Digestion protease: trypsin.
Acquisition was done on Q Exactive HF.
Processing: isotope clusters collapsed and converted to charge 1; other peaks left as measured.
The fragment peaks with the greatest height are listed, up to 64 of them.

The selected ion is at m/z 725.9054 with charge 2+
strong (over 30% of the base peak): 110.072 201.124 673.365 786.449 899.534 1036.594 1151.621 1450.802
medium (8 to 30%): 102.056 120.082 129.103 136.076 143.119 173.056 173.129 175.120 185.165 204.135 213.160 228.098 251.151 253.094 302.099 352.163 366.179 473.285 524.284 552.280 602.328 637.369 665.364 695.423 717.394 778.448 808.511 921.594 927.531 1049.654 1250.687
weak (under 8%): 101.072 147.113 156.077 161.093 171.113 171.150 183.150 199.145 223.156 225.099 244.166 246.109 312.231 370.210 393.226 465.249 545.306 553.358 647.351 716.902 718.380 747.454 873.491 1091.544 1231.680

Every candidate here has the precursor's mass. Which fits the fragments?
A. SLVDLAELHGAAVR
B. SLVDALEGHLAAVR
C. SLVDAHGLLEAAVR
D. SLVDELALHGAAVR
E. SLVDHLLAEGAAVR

(E)

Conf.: secure, 99%
Peak labels:
| m/z | ion |
|---|---|
| 102.056 | immonium E |
| 110.072 | immonium H |
| 143.119 | int(AV-CO) |
| 171.113 | int(AV) |
| 173.129 | a2 |
| 175.120 | y1 |
| 185.165 | int(LV-CO) |
| 201.124 | b2 |
| 213.160 | int(LV) |
| 223.156 | int(HL-CO) |
| 225.099 | int(DH-CO) |
| 251.151 | int(HL) |
| 253.094 | int(DH) |
| 352.163 | int(VDH) |
| 366.179 | int(DHL) |
| 465.249 | int(LVDH) |
| 473.285 | y5 |
| 524.284 | a5 |
| 552.280 | b5 |
| 602.328 | y6 |
| 637.369 | a6 |
| 647.351 | b6-H2O |
| 665.364 | b6 |
| 673.365 | y7 |
| 716.902 | precursor-H2O++ |
| 717.394 | precursor-NH3++ |
| 778.448 | b7 |
| 786.449 | y8 |
| 899.534 | y9 |
| 1036.594 | y10 |
| 1151.621 | y11 |
| 1250.687 | y12 |
| 1450.802 | precursor |